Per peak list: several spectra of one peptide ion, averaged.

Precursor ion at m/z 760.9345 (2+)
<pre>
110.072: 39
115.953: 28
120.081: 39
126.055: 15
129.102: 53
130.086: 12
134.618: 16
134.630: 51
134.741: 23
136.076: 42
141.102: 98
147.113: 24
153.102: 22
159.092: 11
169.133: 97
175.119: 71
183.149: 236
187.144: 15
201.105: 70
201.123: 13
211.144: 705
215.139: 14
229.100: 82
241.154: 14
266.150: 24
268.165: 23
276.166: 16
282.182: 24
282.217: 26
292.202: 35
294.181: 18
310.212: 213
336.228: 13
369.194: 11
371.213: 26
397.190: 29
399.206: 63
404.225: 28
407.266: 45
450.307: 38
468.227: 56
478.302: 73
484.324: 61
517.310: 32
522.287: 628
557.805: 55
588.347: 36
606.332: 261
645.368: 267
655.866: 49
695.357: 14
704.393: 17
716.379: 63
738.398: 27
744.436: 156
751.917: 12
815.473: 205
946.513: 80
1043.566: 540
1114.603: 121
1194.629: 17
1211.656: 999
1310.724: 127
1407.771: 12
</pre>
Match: LPVPAPMAVGAIQTR
Reliability: 99%
Modified residues: none | Monoisotopic mass: 1519.8545 Da | Intensity explained: 86% | Backbone bonds with an ion: 14 of 14 | Protein: Glutamate synthase [NADPH] large chain (gltB, P09831) | Position in protein: 623-637 | Species: Escherichia coli | Order not shown by the fragments: none
Peak labels: [(175.119, "y1"), (183.149, "a2"), (201.105, "internal PM-CO"), (211.144, "b2"), (229.100, "internal PM"), (266.150, "internal PAP"), (268.165, "internal VPA"), (276.166, "y2"), (282.217, "a3"), (292.202, "b3-H2O"), (294.181, "internal PVP"), (310.212, "b3"), (397.190, "internal PAPM"), (399.206, "internal PMAV"), (404.225, "y3"), (407.266, "b4"), (450.307, "a5"), (468.227, "internal PAPMA"), (478.302, "b5"), (517.310, "y4"), (522.287, "y10^2"), (557.805, "y11^2"), (588.347, "y5"), (606.332, "y12^2"), (645.368, "y6"), (655.866, "y13^2"), (704.393, "y14^2"), (744.436, "y7"), (815.473, "y8"), (946.513, "y9"), (1043.566, "y10"), (1114.603, "y11"), (1194.629, "y12-NH3"), (1211.656, "y12"), (1310.724, "y13"), (1407.771, "y14")]

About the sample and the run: The sample derives from Escherichia coli. Fragmentation = HCD.